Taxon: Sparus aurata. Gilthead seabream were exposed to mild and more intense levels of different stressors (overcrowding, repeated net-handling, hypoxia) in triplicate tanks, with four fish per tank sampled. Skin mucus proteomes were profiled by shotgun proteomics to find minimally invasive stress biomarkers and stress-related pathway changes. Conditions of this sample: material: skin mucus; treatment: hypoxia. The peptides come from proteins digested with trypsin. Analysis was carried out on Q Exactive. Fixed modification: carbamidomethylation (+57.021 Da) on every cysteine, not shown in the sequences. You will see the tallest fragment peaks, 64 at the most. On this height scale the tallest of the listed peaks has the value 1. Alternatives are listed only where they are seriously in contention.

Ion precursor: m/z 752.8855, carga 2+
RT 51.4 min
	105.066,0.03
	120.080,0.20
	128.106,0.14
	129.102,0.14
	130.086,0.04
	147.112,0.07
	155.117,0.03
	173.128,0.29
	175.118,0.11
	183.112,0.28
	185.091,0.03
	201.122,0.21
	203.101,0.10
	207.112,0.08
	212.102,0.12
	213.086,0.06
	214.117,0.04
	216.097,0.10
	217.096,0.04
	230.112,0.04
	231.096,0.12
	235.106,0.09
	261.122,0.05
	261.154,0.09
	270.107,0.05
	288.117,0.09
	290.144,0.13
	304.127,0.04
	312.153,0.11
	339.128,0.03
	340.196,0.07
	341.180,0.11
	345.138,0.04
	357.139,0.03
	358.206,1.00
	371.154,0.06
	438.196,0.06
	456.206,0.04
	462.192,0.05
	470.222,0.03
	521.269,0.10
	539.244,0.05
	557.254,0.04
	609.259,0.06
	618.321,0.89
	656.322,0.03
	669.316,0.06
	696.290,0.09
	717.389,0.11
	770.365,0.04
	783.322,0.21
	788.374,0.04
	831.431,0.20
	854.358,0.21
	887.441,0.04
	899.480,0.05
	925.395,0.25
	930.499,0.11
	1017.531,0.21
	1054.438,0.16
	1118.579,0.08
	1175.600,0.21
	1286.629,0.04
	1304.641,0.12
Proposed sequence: VTEGTSVNVPYPNK
Reliability: 0.99
Modifications: none | Protein match: MHC class II alpha antigen (Spau-DAA, C0LMM8) | Protein positions: 32-45 | Species: Sparus aurata | Residues whose order the peaks leave open: V1-T2
Interpreted peaks: 358.206 is y3, 618.321 is y5, 173.128 is a2, 183.112 is b2-H2O, 201.122 is b2, 1175.600 is y11, 1017.531 is y9, 831.431 is y7, 129.102 is y1-H2O, 231.096 is int(TE), 212.102 is int(PN), 1304.641 is y12, 930.499 is y8, 312.153 is b3-H2O, 717.389 is y6, 341.180 is y3-NH3, 521.269 is y4, 203.101 is int(TE-CO), 288.117 is int(TEG), 261.154 is y2, 1118.579 is y10, 340.196 is y3-H2O, 147.112 is y1, 213.086 is int(TE-H2O), 261.122 is int(PY), 270.107 is int(TEG-H2O), 557.254 is b6-H2O, 788.374 is b8, 130.086 is y1-NH3, 770.365 is b8-H2O, 887.441 is b9, 214.117 is int(VN), 1286.629 is y12-H2O, 470.222 is b5-H2O, 656.322 is b7-H2O